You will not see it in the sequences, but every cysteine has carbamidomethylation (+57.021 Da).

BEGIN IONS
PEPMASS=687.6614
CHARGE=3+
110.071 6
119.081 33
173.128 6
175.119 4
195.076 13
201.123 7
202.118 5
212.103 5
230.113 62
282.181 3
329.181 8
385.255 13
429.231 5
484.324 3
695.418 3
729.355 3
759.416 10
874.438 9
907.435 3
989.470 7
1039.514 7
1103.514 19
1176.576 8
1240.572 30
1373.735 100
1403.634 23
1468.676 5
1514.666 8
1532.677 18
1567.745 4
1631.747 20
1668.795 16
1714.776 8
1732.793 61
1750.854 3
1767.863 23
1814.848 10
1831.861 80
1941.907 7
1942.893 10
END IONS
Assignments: 175.12 [y1 +R] | 385.26 [y3 +PL] | 484.32 [y4 +V] | 759.42 [y7 +GAM[Oxidation]] | 230.11 [b2 +TQ] | 329.18 [b3 +V] | 695.42 [y7-CH4SO] | 1514.67 [y13-NH3] | 1714.78 [y15-NH3] | 907.44 [y16-NH3 2+] | 1941.91 [y17-NH3] | 212.10 [b2-H2O] | 202.12 [a2] | 429.23 [VTVE internal] | 110.07 [imm H]
Rank 1: TQVTVEYHNDNGAM[Oxidation]VPLR at M+1, fair

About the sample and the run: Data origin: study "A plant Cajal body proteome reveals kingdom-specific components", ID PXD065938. The sample was sourced from Nicotiana benthamiana. The study isolates plant Cajal bodies from Nicotiana benthamiana leaves by fluorescence-activated nuclei and particle sorting of coilin-GFP-labelled particles and profiles them by label-free proteomics against nuclear input and negative-control samples. TurboID proximity labelling with Cajal body proteins as baits, against free TurboID, complements the isolated proteome. The deposited runs are search-engine peak list partitions, each pooling spectra from all samples of one experiment. Enzymatic digestion was performed using trypsin. Peaks come from MaxQuant's processed lists, in which most multiply charged fragments are given as 1+.